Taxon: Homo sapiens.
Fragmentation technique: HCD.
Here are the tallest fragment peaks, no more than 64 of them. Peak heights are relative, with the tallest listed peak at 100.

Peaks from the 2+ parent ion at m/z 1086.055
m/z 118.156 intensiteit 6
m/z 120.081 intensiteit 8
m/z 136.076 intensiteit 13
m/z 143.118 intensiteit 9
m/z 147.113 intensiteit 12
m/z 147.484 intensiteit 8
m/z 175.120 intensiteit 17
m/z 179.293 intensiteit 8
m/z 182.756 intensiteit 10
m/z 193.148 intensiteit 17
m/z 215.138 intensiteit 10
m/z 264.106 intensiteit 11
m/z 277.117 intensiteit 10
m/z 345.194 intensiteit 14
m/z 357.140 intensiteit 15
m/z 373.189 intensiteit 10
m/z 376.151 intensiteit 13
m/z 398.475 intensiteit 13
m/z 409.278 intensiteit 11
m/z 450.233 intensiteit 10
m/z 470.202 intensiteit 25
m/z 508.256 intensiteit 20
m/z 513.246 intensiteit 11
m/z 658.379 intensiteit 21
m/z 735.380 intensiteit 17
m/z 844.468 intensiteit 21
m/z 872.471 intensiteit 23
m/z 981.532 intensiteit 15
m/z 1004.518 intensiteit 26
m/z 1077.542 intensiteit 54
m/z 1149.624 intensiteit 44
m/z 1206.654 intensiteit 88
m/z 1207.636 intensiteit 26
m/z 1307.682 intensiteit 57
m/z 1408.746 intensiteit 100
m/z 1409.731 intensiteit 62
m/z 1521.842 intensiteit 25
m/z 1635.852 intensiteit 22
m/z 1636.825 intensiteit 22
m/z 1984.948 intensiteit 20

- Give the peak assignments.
  1408.746 y12; 1206.654 y10; 1307.682 y11; 1077.542 p-NH3²⁺; 1149.624 y9; 1004.518 y18²⁺; 1521.842 y13; 1635.852 y14; 658.379 y5; 844.468 y6; 175.120 y1; 981.532 y7; 136.076 immonium Y; 373.189 int PGAF; 215.138 int LT; 120.081 immonium F

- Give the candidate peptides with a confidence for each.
  1. YPGAFNLTTGPAHWELLQR [0.99]

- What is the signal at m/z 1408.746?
  m/z 1408.746 is due to y12, that is, the last 12 residues (TTGPAHWELLQR), charge 1+.

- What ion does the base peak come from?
  Peak at m/z 1408.746, assigned y12: the last 12 residues (TTGPAHWELLQR), charge 1+.

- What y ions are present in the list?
  y1, y5, y6, y7, y9, y10, y11, y12, y13, y14 and y18.